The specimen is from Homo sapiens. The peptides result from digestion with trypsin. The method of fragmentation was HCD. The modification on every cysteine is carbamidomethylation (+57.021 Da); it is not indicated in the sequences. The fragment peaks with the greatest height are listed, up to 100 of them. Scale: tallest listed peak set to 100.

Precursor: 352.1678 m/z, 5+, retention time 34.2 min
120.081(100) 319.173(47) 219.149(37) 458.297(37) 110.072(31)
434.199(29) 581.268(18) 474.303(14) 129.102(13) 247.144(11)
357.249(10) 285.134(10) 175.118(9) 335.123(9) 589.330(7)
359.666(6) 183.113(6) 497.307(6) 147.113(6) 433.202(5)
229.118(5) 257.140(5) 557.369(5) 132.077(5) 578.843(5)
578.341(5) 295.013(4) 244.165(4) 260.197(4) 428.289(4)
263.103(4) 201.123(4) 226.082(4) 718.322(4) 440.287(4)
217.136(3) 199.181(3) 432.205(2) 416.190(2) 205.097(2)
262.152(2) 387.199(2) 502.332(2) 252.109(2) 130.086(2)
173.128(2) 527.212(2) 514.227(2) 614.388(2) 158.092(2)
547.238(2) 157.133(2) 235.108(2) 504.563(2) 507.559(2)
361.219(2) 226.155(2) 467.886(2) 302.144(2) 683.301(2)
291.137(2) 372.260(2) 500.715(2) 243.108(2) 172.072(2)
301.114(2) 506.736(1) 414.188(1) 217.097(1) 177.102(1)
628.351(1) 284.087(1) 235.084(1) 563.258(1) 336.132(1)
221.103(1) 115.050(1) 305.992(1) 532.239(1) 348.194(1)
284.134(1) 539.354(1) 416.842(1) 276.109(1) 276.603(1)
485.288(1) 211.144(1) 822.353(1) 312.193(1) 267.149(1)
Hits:
#1 LNQHNHFFHFDGSR selected as M+1 - 0.70
#2 LN[Deamidated]QHNHFFHFDGSR - 0.15
#3 none of these - 0.15
The extra dalton could be deamidation or an isotope peak.
Species: Homo sapiens
Measured neutral mass: 1755.803 Da (M+1 peak)
Peak labels for the first candidate: 110.072 immonium H, 120.081 immonium F, 158.092 y1-NH3, 175.118 y1, 235.108 internal-FD-CO, 243.108 internal-NQ, 252.109 internal-HN, 257.140 internal-HF-CO, 262.152 y2, 263.103 internal-FD, 285.134 internal-HF, 291.137 y5^2, 302.144 y3-NH3, 319.173 y3, 359.666 y6^2, 416.190 y4-H2O, 432.205 internal-HFF, 433.202 y7^2, 434.199 y4, 506.736 y8^2, 563.258 y5-H2O, 581.268 y5, 718.322 y6